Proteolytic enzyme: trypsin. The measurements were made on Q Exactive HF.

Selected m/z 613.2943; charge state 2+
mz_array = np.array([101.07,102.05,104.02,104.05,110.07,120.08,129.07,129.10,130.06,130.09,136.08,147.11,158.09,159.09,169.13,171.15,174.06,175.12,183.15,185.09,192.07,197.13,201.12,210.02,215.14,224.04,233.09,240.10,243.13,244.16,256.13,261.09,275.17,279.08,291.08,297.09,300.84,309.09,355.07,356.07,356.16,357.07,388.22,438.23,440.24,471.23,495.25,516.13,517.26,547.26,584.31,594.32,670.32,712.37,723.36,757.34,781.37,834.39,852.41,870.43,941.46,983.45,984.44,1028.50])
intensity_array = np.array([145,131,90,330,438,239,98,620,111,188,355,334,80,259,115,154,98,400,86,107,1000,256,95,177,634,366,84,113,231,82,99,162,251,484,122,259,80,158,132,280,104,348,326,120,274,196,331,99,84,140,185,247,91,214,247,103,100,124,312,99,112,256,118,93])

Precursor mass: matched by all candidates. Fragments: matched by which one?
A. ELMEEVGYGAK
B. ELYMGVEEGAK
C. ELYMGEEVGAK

The answer is A. Matched b and y ion counts: 9 for A, 4 for B and 4 for C.

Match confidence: firm, 99%
Fragment annotation: {"102.05": "a1", "104.05": "M immonium", "129.10": "y1-H2O", "130.09": "y1-NH3", "136.08": "Y immonium", "147.11": "y1", "201.12": "y2-NH3", "215.14": "a2", "243.13": "b2", "275.17": "y3", "356.16": "b3-H2O", "438.23": "y4", "495.25": "y5", "594.32": "y6", "723.36": "y7", "834.39": "y8-H2O", "852.41": "y8", "983.45": "y9"}